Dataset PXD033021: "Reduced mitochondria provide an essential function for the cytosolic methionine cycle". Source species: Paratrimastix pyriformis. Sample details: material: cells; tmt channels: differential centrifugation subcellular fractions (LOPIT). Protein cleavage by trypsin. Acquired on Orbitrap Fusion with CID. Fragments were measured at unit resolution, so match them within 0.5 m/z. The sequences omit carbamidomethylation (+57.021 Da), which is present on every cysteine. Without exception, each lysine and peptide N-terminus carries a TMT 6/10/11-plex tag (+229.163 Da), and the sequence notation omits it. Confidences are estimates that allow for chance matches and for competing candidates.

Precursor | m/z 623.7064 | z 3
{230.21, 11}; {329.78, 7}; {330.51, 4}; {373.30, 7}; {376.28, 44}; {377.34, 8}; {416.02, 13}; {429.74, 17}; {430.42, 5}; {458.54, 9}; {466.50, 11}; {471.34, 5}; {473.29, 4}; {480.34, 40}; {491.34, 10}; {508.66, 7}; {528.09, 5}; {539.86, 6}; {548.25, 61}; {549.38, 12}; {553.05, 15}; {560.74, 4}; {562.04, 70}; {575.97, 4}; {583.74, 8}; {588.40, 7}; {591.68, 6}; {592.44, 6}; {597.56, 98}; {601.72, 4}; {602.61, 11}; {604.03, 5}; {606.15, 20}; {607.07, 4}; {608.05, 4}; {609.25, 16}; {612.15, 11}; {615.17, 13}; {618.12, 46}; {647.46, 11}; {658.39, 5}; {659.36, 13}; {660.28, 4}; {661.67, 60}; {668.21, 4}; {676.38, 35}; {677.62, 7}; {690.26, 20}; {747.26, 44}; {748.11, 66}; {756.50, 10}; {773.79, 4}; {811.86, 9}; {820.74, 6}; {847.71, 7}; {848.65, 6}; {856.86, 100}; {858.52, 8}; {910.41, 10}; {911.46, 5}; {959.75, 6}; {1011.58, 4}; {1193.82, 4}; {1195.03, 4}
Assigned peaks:
ion	m/z
y1+ +K	376.28
y2+ +D	491.34
y3+ +G	548.25
y4+ +Q	676.38
y6+ +YA	910.41
y7+ +T	1011.58
b3++ +KGT	373.30
b4+ +L	858.52
b4++	429.74
b5+ +T	959.75
b5++	480.34
b6++ +Y	562.04
b7+ +A	1193.82
b7++	597.56
b8++ +Q	661.67
b9++ +G	690.26
y2-H2O+	473.29
y4-H2O+	658.39
y4-NH3+	659.36
b5-H2O++	471.34
b6-H2O++	553.05
b7-H2O++	588.40
y5+ or b10++	747.26
p-H2O+++	618.12
y1+ M+1	377.34
y3+ M+1	549.38
y4-NH3+ M+1	660.28
y6+ M+1	911.46
Possible identities: {"KGTLTYAQGDK": "almost certain"}
Formula: C75[13C]12H144N17[15N]3O24
Calculated monoisotopic mass: 1868.0976 Da
Precursor mass error: -0.1 ppm
Matched intensity: 61%
Backbone bonds with an ion: 8 of 10
Precursor neutral mass: 1868.097 Da